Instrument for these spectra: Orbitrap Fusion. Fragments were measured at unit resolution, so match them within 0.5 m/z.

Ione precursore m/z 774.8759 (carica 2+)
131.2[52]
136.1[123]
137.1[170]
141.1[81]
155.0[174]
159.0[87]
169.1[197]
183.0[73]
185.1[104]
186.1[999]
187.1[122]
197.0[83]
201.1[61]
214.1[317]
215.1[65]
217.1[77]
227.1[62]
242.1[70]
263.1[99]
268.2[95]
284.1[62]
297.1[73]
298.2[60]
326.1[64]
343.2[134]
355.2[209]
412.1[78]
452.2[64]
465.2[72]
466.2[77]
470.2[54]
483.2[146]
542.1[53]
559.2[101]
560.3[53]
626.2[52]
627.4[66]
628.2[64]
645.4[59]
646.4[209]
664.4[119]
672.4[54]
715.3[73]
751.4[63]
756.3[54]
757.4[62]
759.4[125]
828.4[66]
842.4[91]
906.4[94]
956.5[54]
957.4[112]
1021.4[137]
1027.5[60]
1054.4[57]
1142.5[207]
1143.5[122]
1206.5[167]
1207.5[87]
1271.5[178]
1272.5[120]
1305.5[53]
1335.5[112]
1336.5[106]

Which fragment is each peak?
a2+	186.1
b2+	214.1
y5+	646.4
y3+	355.2
y1+	155.0
y1-H2O+	137.1
y10+	1206.5
y4+	483.2
y8+	1021.4
b3+	343.2
y6+	759.4
imm. Y	136.1
y11+	1335.5
y11+ M+1	1336.5
y2+	268.2
y7+	906.4
y10+ M+1	1207.5
b2-NH3+	197.0
y4-NH3+	466.2
y4-H2O+	465.2
b3-NH3+	326.1
b6-NH3+	626.2

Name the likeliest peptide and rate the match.
NVEGQDM[Oxidation]LYQSLK[Label:13C(6)15N(2)] - 99%

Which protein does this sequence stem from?
AP-1 complex subunit beta-1 (AP1B1, Q10567), residues 889 to 901; the same sequence is also encoded elsewhere (other genes: 1).

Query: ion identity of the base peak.
For m/z 186.1, the assignment is a2+: the first 2 residues (NV), charge 1+, minus CO.

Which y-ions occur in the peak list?
y1, y2, y3, y4, y5, y6, y7, y8, y10 and y11.